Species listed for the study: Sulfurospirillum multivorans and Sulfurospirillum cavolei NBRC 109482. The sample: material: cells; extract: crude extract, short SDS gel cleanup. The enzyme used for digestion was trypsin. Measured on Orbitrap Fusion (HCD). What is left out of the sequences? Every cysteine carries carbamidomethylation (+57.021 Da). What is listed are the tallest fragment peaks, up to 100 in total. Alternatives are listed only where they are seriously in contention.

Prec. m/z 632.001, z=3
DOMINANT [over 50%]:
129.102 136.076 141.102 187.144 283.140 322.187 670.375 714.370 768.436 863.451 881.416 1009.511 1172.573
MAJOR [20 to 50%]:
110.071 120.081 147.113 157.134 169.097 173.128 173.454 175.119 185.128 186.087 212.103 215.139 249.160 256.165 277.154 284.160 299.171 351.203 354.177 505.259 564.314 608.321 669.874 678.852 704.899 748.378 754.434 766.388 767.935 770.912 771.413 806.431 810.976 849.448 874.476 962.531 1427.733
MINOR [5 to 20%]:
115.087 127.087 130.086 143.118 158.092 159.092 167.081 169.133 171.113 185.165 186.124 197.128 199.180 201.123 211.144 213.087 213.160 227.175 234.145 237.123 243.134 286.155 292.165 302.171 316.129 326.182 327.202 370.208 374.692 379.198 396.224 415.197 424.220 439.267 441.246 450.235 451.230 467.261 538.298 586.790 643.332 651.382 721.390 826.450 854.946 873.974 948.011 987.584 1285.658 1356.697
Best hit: APNAIAALYKDW[Oxidation]LEFR (confidence 45%) or APNAIAALYKDW[Oxidation]IEFR (confidence 45%)
The I/L forms fit the peaks equally well.
Assigned peaks for the first candidate: [(175.12, "y1"), (322.19, "y2"), (451.23, "y3"), (564.31, "y4"), (766.39, "y5"), (881.42, "y6"), (1009.51, "y7"), (505.26, "y7²⁺"), (1172.57, "y8"), (586.79, "y8²⁺"), (1285.66, "y9"), (643.33, "y9²⁺"), (1356.70, "y10"), (678.85, "y10²⁺"), (1427.73, "y11"), (714.37, "y11²⁺"), (770.91, "y12²⁺"), (806.43, "y13²⁺"), (863.45, "y14²⁺"), (608.32, "y15³⁺"), (169.10, "b2"), (283.14, "b3"), (354.18, "b4"), (467.26, "b5"), (538.30, "b6"), (158.09, "y1-NH3"), (748.38, "y5-H2O"), (374.69, "y5-H2O²⁺"), (854.95, "y14-NH3²⁺"), (450.24, "b5-NH3"), (141.10, "a2"), (326.18, "a4"), (439.27, "a5"), (157.13, "AI-CO internal"), (185.13, "AI internal"), (186.09, "NA internal"), (212.10, "PN internal"), (215.14, "LE-CO internal"), (243.13, "LE internal"), (249.16, "LY-CO internal"), (256.17, "AIA internal"), (277.15, "LY internal"), (292.17, "YK internal"), (299.17, "NAI internal"), (327.20, "AIAA internal"), (370.21, "NAIA internal"), (396.22, "PNAI internal"), (120.08, "F immonium"), (136.08, "Y immonium"), (159.09, "W immonium"), (771.41, "y12²⁺ M+1")]